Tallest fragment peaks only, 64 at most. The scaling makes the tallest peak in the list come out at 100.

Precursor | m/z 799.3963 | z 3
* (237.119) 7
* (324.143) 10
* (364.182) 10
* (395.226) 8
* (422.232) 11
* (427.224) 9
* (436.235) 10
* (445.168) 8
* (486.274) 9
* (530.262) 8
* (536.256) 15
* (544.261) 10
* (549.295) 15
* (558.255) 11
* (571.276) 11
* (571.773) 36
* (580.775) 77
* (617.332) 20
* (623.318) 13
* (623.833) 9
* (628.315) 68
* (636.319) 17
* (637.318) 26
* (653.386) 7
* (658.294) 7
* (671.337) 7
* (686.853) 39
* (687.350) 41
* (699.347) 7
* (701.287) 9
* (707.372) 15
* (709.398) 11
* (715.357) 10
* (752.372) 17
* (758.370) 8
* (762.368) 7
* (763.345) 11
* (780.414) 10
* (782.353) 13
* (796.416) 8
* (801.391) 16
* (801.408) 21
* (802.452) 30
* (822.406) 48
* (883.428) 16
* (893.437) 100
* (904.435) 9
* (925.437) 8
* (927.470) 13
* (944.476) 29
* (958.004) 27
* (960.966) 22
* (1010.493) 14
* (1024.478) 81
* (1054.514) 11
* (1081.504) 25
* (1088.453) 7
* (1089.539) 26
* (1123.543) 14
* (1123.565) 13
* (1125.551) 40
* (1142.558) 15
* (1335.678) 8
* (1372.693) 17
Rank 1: HWPHISISDSLVMADSAVTMAK, high, 99%
Modifications: none
Chemical formula: C105H166N28O32S2
Calculated mass: 2395.1664 Da
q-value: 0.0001
Residues whose order the peaks leave open: H1-W2, P3-H4, S8-S10, S16-K22
Peak annotations:
- b2, 324.14
- b7-H2O++, 427.22
- b7++, 436.24
- a4, 530.26
- b4, 558.26
- b10-H2O++, 571.77
- b10++, 580.78
- b11-H2O++, 628.32
- b11++, 637.32
- b5, 671.34
- b12++, 686.85
- b12++ 13C, 687.35
- y7, 707.37
- b13++, 752.37
- b6, 758.37
- y8, 822.41
- y9, 893.44
- y10, 1024.48
- y11, 1123.54
- b12, 1372.69

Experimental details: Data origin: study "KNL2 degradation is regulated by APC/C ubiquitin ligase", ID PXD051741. Sample species: Arabidopsis thaliana. Conditions of this sample: extract: IgG bead affinity purification, in-gel tryptic digest. Proteolysis: trypsin. For these measurements the instrument was maXis.